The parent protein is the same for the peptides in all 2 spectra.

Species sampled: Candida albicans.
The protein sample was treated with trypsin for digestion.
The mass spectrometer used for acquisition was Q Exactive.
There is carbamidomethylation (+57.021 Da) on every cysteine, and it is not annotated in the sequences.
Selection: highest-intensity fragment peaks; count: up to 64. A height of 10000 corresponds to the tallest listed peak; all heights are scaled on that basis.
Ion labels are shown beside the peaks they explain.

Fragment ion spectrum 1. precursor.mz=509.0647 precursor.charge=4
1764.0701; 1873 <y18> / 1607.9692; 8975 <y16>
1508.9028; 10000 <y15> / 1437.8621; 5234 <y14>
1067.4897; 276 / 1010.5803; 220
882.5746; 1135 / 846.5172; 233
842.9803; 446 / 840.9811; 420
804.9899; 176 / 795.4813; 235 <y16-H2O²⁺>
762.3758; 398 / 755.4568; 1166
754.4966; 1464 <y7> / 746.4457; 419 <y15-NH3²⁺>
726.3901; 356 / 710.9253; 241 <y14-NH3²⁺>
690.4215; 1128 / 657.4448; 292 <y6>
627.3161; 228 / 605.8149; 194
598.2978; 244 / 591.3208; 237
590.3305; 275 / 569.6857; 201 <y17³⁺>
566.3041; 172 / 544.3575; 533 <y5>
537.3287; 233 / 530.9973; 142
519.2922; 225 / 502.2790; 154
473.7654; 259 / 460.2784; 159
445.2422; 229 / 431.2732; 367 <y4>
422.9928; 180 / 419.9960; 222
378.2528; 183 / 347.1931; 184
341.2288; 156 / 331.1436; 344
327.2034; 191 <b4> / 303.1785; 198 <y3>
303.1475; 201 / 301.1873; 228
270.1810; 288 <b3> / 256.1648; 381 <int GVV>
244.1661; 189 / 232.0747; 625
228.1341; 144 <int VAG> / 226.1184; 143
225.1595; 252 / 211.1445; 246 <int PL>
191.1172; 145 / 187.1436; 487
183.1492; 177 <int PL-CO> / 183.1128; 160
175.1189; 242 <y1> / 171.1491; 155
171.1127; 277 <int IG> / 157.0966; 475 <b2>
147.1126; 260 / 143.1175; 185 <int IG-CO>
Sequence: GVIGVVAGGGRIDKPLLKAGR, 99%

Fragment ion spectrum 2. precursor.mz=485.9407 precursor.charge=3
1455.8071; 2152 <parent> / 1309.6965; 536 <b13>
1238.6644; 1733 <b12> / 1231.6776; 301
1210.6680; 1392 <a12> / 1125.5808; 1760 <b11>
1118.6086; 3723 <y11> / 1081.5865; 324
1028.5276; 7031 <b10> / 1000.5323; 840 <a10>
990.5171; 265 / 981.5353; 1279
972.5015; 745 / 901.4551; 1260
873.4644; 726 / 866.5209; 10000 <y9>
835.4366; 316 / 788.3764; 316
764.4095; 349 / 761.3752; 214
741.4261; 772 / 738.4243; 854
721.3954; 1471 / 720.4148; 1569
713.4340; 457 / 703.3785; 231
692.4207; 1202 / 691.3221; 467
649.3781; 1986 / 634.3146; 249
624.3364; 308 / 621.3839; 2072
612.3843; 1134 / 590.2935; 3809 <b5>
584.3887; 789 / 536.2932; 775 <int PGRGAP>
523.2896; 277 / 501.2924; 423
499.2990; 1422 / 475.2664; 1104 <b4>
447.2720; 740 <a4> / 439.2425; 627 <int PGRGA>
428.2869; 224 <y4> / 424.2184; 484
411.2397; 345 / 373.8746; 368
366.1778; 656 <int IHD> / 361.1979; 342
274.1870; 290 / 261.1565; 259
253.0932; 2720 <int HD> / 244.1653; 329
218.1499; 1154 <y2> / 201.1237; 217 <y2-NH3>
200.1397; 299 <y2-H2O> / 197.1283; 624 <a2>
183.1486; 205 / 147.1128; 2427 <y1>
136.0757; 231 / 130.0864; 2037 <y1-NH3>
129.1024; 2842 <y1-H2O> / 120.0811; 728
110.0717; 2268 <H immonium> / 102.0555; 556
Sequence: (pyro)-QIIHDPGRGAPLAK, 99%

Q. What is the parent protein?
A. Large ribosomal subunit protein uL2 (RPL2, A0A1D8PF08).

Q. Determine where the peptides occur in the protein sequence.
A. QIIHDPGRGAPLAK (47-60), GVIGVVAGGGRIDKPLLKAGR (164-184).

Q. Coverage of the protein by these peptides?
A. Coverage by residue: 35 of 254 (14%).